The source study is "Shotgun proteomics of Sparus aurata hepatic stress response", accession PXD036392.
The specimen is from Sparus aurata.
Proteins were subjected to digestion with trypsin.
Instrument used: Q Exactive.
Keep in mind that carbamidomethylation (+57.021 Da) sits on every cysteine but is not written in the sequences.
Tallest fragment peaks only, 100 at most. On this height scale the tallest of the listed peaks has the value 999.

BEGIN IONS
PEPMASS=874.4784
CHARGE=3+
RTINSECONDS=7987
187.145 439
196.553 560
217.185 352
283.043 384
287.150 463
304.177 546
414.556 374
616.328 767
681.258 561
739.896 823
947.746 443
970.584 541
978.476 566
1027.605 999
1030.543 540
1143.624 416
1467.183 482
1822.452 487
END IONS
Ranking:
- FRPFPLVLGHEGAGIVESVGPDVTK: strong
Mods: none | Calculated monoisotopic mass: 2620.4013 Da | Mass error: +4.6 ppm | Matched intensity: 52% | Bond coverage: 6 of 24 | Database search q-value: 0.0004 | Source protein: Alcohol dehydrogenase 5-like (LOC115569221, A0A671YHK2) | Species: Sparus aurata | Precursor neutral mass: 2620.413 Da | Residues whose order the peaks leave open: F1-R2, P3-L8, H10-G14, V16-V19, G20-K25
Matched peaks:
287.150  b(2)-NH3
304.177  b(2)
616.328  y(6)
739.896  b(14)^2
970.584  b(8)
1027.605  b(9)
1030.543  y(10)
1143.624  y(11)